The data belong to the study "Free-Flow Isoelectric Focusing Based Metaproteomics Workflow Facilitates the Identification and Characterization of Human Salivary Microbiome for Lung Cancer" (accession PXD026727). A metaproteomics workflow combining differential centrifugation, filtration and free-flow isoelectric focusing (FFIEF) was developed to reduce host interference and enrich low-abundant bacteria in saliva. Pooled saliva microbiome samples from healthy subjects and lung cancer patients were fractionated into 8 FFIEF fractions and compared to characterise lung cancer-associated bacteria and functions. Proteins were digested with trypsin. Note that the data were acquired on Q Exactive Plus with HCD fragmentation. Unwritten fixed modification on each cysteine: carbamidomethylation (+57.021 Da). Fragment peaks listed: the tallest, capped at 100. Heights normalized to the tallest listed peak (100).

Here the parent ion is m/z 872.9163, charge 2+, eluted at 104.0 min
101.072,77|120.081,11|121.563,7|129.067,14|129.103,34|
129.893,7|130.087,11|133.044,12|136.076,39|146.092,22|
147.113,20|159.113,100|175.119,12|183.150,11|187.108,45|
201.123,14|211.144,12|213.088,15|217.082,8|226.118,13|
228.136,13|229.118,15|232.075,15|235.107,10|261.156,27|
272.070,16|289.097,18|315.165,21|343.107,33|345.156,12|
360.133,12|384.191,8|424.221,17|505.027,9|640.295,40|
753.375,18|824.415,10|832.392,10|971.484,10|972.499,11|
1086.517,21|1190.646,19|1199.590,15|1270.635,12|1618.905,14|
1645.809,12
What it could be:
1) SVQCALDFAISEYNK (99%)
Mods: only the fixed ones
Error: +2.4 ppm
Share of listed intensity explained: 73%
Neutral mass: 1743.818 Da
Ions assigned:
m/z 101.072: imm. Q
m/z 120.081: imm. F
m/z 129.103: y1-H2O
m/z 130.087: y1-NH3
m/z 133.044: imm. C(cam)
m/z 136.076: imm. Y
m/z 147.113: y1
m/z 159.113: a2
m/z 187.108: b2
m/z 201.123: int. IS
m/z 217.082: int. SE
m/z 228.136: int. VQ
m/z 229.118: int. LD
m/z 232.075: int. CA
m/z 261.156: y2
m/z 289.097: int. QC
m/z 315.165: b3
m/z 345.156: int. CAL
m/z 360.133: int. QCA
m/z 424.221: y3
m/z 640.295: y5
m/z 753.375: y6
m/z 824.415: y7
m/z 971.484: y8
m/z 972.499: y8 M+1
m/z 1086.517: y9
m/z 1199.590: y10
m/z 1270.635: y11